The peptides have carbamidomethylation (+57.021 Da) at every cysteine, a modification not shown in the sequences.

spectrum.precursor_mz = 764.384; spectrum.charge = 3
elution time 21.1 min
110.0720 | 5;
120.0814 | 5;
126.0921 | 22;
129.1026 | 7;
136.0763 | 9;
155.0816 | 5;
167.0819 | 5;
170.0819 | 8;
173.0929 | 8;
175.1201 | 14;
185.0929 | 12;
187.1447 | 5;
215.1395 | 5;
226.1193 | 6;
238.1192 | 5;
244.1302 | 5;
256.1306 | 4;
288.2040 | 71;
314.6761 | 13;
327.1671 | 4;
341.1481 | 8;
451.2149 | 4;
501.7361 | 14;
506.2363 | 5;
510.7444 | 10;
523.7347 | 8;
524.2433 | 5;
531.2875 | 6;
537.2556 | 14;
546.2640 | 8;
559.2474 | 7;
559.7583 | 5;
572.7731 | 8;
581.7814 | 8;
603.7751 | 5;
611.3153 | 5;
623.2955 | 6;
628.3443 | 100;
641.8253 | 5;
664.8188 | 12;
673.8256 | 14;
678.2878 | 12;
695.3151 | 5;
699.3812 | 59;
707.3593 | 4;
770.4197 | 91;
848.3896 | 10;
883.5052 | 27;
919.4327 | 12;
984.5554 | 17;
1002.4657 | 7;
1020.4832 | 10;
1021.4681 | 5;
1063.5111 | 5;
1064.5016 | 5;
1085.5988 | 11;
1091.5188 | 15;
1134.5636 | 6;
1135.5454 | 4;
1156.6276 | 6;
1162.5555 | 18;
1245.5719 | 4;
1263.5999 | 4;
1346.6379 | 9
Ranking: {"GRYEGDK[Malonyl]ATAATTLAAPAGDLR": 0.99}
PTMs: malonylation on K7
Elemental formula: C96H155N29O36
Assigned peaks: imm(Y) at 136.08, int AT-H2O at 155.08, int AT at 173.09, y1 at 175.12, int TL-CO at 187.14, int TL at 215.14, int PAG at 226.12, int ATA at 244.13, y2 at 288.20, y6^2+ at 314.68, int PAGD at 341.15, b4 at 506.24, b9-H2O^2+ at 523.73, b9-H2O^2+ M+1 at 524.24, y5 at 531.29, b10-H2O^2+ at 559.25, b10-H2O^2+ M+1 at 559.76, b11^2+ at 603.78, y6-NH3 at 611.32, y6 at 628.34, b6 at 678.29, y7 at 699.38, y8 at 770.42, y9 at 883.51, y10 at 984.56, b20^2+ at 1002.47, y11 at 1085.60, y12 at 1156.63

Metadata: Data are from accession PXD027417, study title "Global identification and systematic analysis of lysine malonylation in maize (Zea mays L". Organism of origin: Zea mays. Sample details: strain: Qingnong-11; material: young leaves; time: four-leaf stage; setting: greenhouse, 25 °C; extract: anti-malonyllysine antibody enrichment of tryptic peptides. Digestion: trypsin. The fragmentation method was HCD, and the measurements were made on Q Exactive Plus.